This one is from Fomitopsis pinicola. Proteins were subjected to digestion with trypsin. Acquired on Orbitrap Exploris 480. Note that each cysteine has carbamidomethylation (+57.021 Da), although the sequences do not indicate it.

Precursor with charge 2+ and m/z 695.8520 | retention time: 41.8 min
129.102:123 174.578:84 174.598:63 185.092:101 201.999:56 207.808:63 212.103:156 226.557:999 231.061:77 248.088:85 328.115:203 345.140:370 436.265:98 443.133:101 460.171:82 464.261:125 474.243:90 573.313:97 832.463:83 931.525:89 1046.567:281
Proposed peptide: VQVHPTGLVDPND (prob. 90%)
Precursor mass error: +0.4 ppm
Explained intensity: 51%
Bond coverage: 5 of 12
Termini: one end was not made by the enzyme
Matched peaks: 212.103: internal PN, 231.061: y2-NH3, 248.088: y2, 328.115: y3-NH3, 345.140: y3, 436.265: a4, 443.133: y4-NH3, 460.171: y4, 464.261: b4, 832.463: b8, 931.525: b9, 1046.567: b10